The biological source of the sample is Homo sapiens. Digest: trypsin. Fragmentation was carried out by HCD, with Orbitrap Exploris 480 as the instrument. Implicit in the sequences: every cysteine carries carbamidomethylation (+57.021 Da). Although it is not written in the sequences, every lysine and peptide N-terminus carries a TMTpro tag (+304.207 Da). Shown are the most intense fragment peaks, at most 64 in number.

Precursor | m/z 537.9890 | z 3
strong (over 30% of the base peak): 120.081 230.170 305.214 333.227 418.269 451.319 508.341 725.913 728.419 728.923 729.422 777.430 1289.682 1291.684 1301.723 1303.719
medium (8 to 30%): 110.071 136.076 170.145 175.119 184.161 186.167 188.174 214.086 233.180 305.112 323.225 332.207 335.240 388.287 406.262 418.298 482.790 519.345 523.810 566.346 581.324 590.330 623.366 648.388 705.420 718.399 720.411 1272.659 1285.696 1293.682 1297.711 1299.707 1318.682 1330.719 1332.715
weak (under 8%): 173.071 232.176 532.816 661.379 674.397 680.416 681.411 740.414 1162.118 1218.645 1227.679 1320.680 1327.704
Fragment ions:
451.319  y1
566.346  y2
418.269  y4^2
482.790  y5^2
406.262  b1
519.345  b2
648.388  b3
777.430  b4
523.810  b6^2
581.324  b7^2
705.420  y3-NH3
305.214  tag ion
Peptide: TIEELRDK
Posterior probability: 99%
Monoisotopic mass: 1610.9489 Da; Error: -2.3 ppm; Share of listed intensity explained: 18%